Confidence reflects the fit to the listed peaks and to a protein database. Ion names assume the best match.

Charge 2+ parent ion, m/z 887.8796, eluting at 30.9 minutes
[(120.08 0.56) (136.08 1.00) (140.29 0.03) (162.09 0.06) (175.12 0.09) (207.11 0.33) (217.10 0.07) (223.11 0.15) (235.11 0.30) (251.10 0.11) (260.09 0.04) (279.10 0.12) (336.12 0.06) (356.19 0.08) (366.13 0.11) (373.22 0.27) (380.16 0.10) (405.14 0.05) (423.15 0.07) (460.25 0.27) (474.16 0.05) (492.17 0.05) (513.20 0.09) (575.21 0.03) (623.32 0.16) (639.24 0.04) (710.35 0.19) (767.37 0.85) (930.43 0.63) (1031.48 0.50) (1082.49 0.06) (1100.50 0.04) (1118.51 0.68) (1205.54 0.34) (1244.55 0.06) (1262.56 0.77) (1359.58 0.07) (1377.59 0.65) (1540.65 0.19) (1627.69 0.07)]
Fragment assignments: y1 at 175.12, y3 at 373.22, y4 at 460.25, y5 at 623.32, y6 at 710.35, y7 at 767.37, y8 at 930.43, y9 at 1031.48, y10 at 1118.51, y11 at 1205.54, y12 at 1262.56, y13 at 1377.59, y14 at 1540.65, y15 at 1627.69, b2 at 235.11, b4 at 513.20, y3-NH3 at 356.19, y10-H2O at 1100.50, y12-H2O at 1244.55, y13-H2O at 1359.58, b2-H2O at 217.10, b3-H2O at 380.16, b6-H2O at 639.24, a2 at 207.11, SY-CO internal at 223.11, SY internal at 251.10, DGS internal at 260.09, YD internal at 279.10, YDG internal at 336.12, SYD internal at 366.13, SYDG internal at 423.15, Imm-F at 120.08, Imm-Y at 136.08
Match: FSYDGSSTYGSYSPTR 0.99
Mods: none | Formula: C78H107N19O29 | Calculated mass: 1773.7482 Da | Precursor mass error: -2.0 ppm | Bond coverage: 14 of 15 | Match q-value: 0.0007 | Precursor neutral mass: 1773.745 Da | Order not fixed by the main ion series: P14-T15

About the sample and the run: Peptides were generated by digestion with trypsin. Recorded with HCD fragmentation (instrument: Q Exactive HF).